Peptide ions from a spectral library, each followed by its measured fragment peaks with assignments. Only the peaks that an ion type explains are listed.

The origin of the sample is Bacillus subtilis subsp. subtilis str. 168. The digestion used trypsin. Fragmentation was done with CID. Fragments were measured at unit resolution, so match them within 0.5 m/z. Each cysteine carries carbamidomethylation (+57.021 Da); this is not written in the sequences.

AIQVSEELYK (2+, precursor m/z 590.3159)
310.26 12 y2
313.19 29 b3
412.24 17 b4
423.24 6 y3
489.39 47 y8-H2O^2
498.32 100 y8^2
552.37 14 y4
581.50 22 prec-H2O^2
628.50 3 b6
681.44 19 y5
757.40 3 b7
768.43 68 y6
769.51 10 y6 isotope
852.52 14 b8-H2O
867.50 69 y7
868.47 9 y7 isotope
870.61 11 b8
871.59 3 b8 isotope
977.50 3 y8-H2O
978.60 5 y8-NH3
995.64 38 y8
996.68 7 y8 isotope
1033.67 13 b9
1034.67 3 b9 isotope
How sure: confident

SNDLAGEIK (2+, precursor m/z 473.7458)
202.10 21 b2
260.22 17 y2
300.21 8 b3-NH3
317.07 28 b3
389.45 5 y3
413.24 17 b4-NH3
429.32 6 y4-NH3
430.25 26 b4
446.36 71 y4
447.30 12 y4 isotope
465.04 93 prec-H2O^2
483.31 7 b5-H2O
484.30 12 b5-NH3
501.32 18 b5
517.39 100 y5
630.48 38 y6
670.37 8 b7-NH3
687.37 10 b7
745.48 89 y7
746.45 6 y7 isotope
800.45 9 b8
How sure: confident

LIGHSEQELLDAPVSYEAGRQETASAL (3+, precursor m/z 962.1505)
654.17 9 b12^2
751.96 10 b14^2
790.19 10 y15^2
808.69 21 b22^3
842.29 80 b23^3
875.56 5 y8
883.15 29 y17^2
894.72 30 b8 or b25^3
932.51 9 y9
939.62 11 y18^2
941.75 23 b17^2
1003.68 7 y10
1005.51 8 b19^2
1007.57 6 b9
1083.55 15 b20^2
1147.94 27 b21^2
1212.53 64 b22^2
1235.68 7 b11
1262.71 14 b23^2
1298.47 100 b24^2
1306.84 8 b12
1342.12 15 b25^2
How sure: confident